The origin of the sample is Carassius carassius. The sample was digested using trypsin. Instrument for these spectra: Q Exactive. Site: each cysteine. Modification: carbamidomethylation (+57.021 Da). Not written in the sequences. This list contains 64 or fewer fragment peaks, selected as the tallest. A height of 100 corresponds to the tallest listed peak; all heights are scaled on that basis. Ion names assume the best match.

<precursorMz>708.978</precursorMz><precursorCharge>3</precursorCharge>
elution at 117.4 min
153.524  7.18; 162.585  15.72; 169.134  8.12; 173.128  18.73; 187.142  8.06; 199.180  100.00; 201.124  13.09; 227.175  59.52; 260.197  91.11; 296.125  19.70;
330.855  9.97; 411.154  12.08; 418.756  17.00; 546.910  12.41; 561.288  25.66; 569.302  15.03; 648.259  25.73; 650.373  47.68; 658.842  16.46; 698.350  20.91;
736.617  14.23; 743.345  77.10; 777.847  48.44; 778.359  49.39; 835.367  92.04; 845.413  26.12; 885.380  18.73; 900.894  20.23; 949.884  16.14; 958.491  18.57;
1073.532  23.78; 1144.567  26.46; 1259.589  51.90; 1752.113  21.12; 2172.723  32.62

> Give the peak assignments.
260.197 is y2; 561.288 is y5; 698.350 is y6; 845.413 is y7; 958.491 is y8; 1073.532 is y9; 1144.567 is y10; 1259.589 is y11; 743.345 is y13²⁺; 949.884 is y16²⁺; 227.175 is b2; 777.847 is y14-H3PO4²⁺; 835.367 is y15-H3PO4²⁺; 900.894 is y16-H3PO4²⁺; 199.180 is a2

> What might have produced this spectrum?
ILMDS(ph)PEDADIFHGEDIK [high]

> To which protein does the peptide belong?
5'-AMP-activated protein kinase subunit beta-1-like (LOC113109706, A0A6P6Q7U7, Carassius auratus), residues 32 to 49 (other genes whose proteins hold it: 1).

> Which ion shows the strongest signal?
The peak at m/z 199.180 is the ion a2, which here means the first 2 residues (IL), charge 1+, minus CO.